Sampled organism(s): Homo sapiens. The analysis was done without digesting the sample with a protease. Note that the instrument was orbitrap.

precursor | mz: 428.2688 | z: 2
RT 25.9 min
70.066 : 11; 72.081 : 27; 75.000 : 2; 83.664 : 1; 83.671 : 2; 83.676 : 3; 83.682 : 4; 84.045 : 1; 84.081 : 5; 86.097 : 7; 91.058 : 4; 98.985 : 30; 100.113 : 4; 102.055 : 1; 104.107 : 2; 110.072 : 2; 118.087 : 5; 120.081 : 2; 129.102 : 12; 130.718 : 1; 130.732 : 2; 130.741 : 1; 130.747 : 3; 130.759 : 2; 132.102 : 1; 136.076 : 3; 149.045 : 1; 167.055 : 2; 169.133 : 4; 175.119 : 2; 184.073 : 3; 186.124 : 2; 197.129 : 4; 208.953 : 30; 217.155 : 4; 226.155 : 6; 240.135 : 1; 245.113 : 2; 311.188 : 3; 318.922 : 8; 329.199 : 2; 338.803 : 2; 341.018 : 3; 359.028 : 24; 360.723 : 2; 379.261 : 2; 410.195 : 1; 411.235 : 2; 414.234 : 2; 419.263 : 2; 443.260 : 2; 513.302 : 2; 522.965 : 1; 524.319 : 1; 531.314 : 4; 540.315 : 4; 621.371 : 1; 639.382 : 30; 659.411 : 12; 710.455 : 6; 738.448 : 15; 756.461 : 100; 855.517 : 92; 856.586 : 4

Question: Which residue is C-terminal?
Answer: V, valine.

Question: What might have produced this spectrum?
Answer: VPKEGKVV, probability 0.99

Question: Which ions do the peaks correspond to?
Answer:
mz,ion
70.066,immonium P
72.081,immonium V
84.045,immonium E-H2O
84.081,immonium K-NH3
102.055,immonium E
118.087,y1
169.133,a2
186.124,internal-GK
197.129,b2
217.155,y2
226.155,internal-PK
311.188,b6-H2O++
360.723,b7-H2O++
414.234,internal-EGKV
419.263,precursor-H2O++
443.260,internal-KEGK
513.302,y5-H2O
531.314,y5
540.315,internal-PKEGK
621.371,b6-H2O
639.382,b6
659.411,y6
710.455,a7
738.448,b7
756.461,y7

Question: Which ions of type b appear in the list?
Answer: b2, b6 and b7.

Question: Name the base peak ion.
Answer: The ion observed at m/z 756.461 is y7. It represents the last 7 residues (PKEGKVV), charge 1+.